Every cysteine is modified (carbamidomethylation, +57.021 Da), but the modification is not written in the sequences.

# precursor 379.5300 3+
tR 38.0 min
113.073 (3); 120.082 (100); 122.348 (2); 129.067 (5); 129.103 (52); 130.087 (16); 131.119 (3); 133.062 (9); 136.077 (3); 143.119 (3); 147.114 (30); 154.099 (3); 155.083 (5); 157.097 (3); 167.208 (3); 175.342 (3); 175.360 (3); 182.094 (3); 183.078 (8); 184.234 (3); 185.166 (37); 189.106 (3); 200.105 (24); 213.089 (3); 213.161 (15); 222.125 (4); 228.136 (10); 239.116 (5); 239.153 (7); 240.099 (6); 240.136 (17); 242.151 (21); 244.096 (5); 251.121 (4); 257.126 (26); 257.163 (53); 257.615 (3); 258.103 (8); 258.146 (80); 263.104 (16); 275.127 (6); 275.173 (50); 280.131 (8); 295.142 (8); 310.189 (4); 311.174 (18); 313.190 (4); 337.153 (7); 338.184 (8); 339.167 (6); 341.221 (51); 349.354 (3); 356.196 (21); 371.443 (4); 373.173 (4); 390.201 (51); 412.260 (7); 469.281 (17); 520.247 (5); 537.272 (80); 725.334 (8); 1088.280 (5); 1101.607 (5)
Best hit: VIQAGMFDQK
Estimated confidence: probable, 90%
Elemental formula: C50H81N13O15S
Calculated mass: 1135.5696 Da
Matched intensity: 77%
Bond coverage: 8 of 9
Precursor neutral mass: 1135.568 Da
Order not fixed by the main ion series: V1-I2
Fragment ions: immonium F = 120.082, int(AG) = 129.067, y1-H2O = 129.103, y1-NH3 = 130.087, y1 = 147.114, a2 = 185.166, int(QA) = 200.105, b2 = 213.161, int(IQ) = 242.151, int(DQ) = 244.096, int(QAG) = 257.126, y2-H2O = 257.163, y2-NH3 = 258.146, int(FD) = 263.104, y2 = 275.173, int(IQA) = 313.190, b3 = 341.221, y3-NH3 = 373.173, y3 = 390.201, b4 = 412.260, b5 = 469.281, y4-NH3 = 520.247, y4 = 537.272, y6 = 725.334

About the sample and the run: In terms of species, the sample is from Homo sapiens. The protease here was trypsin. Precursors were fragmented using HCD.